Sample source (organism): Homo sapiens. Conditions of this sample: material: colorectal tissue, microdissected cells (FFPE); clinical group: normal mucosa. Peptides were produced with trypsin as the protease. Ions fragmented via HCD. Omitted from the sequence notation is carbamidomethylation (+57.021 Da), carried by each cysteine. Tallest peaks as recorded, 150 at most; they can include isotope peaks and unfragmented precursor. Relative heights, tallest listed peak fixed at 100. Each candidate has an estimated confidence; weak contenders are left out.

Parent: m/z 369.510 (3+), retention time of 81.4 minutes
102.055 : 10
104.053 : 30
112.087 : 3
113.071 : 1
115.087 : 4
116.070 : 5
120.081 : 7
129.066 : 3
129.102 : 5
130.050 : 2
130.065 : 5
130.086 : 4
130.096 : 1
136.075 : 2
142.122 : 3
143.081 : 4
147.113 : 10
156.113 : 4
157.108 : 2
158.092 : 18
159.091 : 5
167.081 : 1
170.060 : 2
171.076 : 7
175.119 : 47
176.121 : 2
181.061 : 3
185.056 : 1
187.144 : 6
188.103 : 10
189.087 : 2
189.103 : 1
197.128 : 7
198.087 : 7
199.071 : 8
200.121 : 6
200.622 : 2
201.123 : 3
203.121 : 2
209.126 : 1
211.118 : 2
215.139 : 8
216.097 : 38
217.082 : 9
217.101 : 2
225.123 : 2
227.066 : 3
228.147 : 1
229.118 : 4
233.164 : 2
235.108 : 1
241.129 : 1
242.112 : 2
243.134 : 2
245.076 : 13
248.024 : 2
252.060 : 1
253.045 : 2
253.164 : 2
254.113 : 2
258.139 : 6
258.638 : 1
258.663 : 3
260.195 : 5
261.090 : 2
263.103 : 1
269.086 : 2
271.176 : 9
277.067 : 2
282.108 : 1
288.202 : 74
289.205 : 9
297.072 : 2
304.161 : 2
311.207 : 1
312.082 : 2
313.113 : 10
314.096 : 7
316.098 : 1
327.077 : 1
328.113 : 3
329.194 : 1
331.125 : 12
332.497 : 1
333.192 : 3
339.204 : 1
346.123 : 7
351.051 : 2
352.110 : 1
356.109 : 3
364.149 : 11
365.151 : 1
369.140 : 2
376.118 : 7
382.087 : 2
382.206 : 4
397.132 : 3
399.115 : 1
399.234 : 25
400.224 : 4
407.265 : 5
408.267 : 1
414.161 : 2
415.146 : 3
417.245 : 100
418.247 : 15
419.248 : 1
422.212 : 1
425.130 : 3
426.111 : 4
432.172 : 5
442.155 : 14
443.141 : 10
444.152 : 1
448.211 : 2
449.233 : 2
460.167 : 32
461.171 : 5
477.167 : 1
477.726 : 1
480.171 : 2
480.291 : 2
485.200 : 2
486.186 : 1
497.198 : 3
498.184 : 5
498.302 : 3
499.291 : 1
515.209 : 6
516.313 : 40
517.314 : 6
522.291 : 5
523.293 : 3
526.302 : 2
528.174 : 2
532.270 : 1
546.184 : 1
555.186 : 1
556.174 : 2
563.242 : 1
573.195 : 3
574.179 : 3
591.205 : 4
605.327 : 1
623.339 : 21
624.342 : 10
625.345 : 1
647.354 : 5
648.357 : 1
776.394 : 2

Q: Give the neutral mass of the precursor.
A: Multiplying (m/z − 1.00728) by 3 gives a neutral mass of 1105.508 Da.

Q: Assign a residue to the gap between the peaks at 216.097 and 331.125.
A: The distance between the peaks is 115.028, which fits the residue mass of aspartate (D), 115.027.

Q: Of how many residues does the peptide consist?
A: Peptide length = 9 residues.

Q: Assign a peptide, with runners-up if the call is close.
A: NTDEMVELR
Confidence in the match: high

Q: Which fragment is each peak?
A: 102.055 imm(E), 104.053 imm(M), 112.087 imm(R-17), 157.108 y(1)-18, 158.092 y(1)-17, 175.119 y(1), 176.121 y(1) M+1, 188.103 a(2), 189.087 int. TD-28, 198.087 b(2)-18, 199.071 b(2)-17, 200.121 y(3)-18^2, 200.622 y(3)-18^2 M+1, 201.123 int. VE-28, 209.126 y(3)^2, 215.139 int. EL-28, 216.097 b(2), 217.082 int. TD, 217.101 b(2) M+1, 225.123 int. EL-18, 227.066 int. DE-18, 229.118 int. VE, 243.134 int. EL, 245.076 int. DE, 258.663 y(4)^2, 261.090 int. EM, 271.176 y(2)-17, 288.202 y(2), 289.205 y(2) M+1, 313.113 b(3)-18, 314.096 b(3)-17, 328.113 int. TDE-18, 331.125 b(3), 346.123 int. TDE, 376.118 int. DEM, 399.234 y(3)-18, 417.245 y(3), 418.247 y(3) M+1, 419.248 y(3) M+2, 432.172 a(4), 442.155 b(4)-18, 443.141 b(4)-17, 460.167 b(4), 461.171 b(4) M+1, 477.167 int. TDEM, 498.302 y(4)-18, 499.291 y(4)-17, 516.313 y(4), 517.314 y(4) M+1, 573.195 b(5)-18, 574.179 b(5)-17, 591.205 b(5), 647.354 y(5), 648.357 y(5) M+1, 776.394 y(6)

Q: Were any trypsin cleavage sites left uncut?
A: No missed cleavages.